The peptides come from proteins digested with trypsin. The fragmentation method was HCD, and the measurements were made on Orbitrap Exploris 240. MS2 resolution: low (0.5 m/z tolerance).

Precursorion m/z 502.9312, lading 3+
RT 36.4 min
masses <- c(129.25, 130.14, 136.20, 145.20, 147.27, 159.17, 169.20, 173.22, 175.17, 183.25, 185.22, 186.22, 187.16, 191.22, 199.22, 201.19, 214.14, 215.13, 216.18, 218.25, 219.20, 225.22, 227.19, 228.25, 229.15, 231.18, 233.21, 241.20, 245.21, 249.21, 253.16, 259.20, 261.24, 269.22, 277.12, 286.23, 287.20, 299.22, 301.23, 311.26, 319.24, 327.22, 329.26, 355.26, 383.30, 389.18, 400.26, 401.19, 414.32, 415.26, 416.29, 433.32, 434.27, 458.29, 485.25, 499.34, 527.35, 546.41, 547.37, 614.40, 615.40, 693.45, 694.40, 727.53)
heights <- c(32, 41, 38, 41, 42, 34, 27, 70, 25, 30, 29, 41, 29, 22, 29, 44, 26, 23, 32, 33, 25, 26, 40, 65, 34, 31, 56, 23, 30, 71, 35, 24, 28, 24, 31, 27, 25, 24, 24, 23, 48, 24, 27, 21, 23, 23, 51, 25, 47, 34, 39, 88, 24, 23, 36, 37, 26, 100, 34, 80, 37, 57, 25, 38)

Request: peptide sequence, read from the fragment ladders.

In neutral form, the 3+ precursor at m/z 502.9312 has a mass of 1505.772 Da.

Beginning at water plus a proton (19.018), read the y ions from the C-terminus:
y1 147.27: +128.25 = K/Q
y2 218.25: +70.98 = A
y3 319.24: +100.99 = T
y4 433.32: +114.08 = N
y5 546.41: +113.09 = L/I
y6 693.45: +147.04 = F
Subtracting the last y ion from MH+: 813.33 = a gap (residues unknown)

b ladder as read from the N-terminus, with a proton (1.007) as the base:
b2 173.22: +172.21 = a gap that fits A + T, or D + G (order open)
b3 286.23: +113.01 = L/I
b4 400.26: +114.03 = N
b5 499.34: +99.08 = V

Across the two ladders, b 499.34 to the complement of y 693.45: 315.00 = a gap that fits E + W (order open)

Combined: <172.21>LNV<315.00>FLNTA(K/Q). These steps give only the mass of each gap. L is written for L/I.

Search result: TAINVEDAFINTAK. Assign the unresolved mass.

TA accounts for the 172.21 gap (calc. 172.085).
EDA accounts for the 315.00 gap (calc. 315.107).
Its calculated mass is 1505.773 Da, and the precursor gives 1505.772.

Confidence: 99%
Fragment ions:
- y5, 546.41
- y4, 433.32
- b2, 173.22
- y6, 693.45
- b4, 400.26
- y3, 319.24
- y1, 147.27
- a2, 145.20
- b5, 499.34
- y5 isotope, 547.37
- y2, 218.25
- b3, 286.23
- y6 isotope, 694.40
- y4 isotope, 434.27
- y3-18, 301.23